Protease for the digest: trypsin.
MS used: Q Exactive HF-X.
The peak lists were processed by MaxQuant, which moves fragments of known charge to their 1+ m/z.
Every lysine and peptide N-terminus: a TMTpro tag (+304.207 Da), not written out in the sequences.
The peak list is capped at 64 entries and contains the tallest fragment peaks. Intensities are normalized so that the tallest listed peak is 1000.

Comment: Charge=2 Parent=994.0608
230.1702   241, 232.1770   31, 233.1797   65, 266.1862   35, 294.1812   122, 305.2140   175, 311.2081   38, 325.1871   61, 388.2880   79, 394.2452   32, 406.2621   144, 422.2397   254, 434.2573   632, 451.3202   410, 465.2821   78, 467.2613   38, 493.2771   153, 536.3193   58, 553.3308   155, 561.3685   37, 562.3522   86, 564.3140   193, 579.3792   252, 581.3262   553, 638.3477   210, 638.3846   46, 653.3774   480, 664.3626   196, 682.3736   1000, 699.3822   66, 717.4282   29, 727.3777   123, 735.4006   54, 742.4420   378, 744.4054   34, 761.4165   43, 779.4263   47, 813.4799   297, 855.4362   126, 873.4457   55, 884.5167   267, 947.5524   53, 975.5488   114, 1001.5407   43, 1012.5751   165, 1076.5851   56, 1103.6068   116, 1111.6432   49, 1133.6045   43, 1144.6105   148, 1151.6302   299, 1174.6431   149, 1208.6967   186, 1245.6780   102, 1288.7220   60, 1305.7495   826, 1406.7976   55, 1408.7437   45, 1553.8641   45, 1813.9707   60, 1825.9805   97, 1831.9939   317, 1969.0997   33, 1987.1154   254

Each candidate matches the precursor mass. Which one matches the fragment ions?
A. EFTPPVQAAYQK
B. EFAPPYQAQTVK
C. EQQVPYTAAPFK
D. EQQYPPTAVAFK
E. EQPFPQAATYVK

The peptide is EFTPPVQAAYQK (A).

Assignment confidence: 0.99
Matched peaks: 682.37 b(3), 1305.75 y(9), 434.26 b(1), 581.33 b(2), 653.38 y(9)++, 451.32 y(1), 742.44 y(3), 813.48 y(4), 884.52 y(5), 1987.12 parent, 422.24 internal PPVQ, 579.38 y(2), 664.36 b(3)-H2O, 564.31 internal PPVQAA, 1208.70 y(8), 305.21 tag ion, 1012.58 y(6), 553.33 a(2), 493.28 internal PPVQA, 1174.64 b(8), 406.26 a(1), 294.18 internal PPV, 1103.61 b(7), 975.55 b(6), 1245.68 b(9), 562.35 y(2)-NH3, 325.19 internal PVQ, 1288.72 y(9)-NH3, 1406.80 y(10), 947.55 a(6), 1111.64 y(7), 779.43 b(4), 1408.74 b(10), 1553.86 y(11), 761.42 b(4)-H2O, 467.26 internal PVQAA, 561.37 y(2)-H2O